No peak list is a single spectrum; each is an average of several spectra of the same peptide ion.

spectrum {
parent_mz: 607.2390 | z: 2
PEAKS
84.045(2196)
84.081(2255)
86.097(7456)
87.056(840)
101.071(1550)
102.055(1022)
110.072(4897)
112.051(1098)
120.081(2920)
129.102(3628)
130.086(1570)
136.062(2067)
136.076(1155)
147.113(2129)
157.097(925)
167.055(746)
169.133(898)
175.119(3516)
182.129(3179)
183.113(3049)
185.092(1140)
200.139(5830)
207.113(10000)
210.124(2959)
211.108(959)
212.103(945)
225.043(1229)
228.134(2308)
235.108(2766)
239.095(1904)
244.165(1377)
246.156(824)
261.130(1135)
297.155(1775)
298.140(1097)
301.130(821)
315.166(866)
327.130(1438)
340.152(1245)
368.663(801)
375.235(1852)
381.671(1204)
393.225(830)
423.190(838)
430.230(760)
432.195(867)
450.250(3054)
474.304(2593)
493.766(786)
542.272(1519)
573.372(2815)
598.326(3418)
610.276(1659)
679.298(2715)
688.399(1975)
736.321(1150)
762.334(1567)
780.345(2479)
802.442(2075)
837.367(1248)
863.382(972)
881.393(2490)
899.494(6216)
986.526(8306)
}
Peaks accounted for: imm(F) 120.081, y1+ 175.119, a2+ 207.113, b2+ 235.108, y2+ 246.156, y6-H3PO4++ 340.152, y3+ 393.225, y5+ 610.276, y6-H3PO4+ 679.298, y7-H3PO4+ 780.345, y8-H3PO4+ 881.393
Best hit: SFTTS(ph)GC(cam)FAR
ID confidence: highly likely
Alternative assignments: none found
Modified residues: phosphorylation on S5 and carbamidomethylation on C7
Calculated mass: 1212.4635 Da
Share of listed intensity explained: 22%
Bonds covered: 5 of 9
From protein: Isochorismate synthase EntC (entC, P0AEJ2)
Location: 29-38
Species: Escherichia coli

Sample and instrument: Source organism: Escherichia coli. For these spectra the fragmentation method was HCD.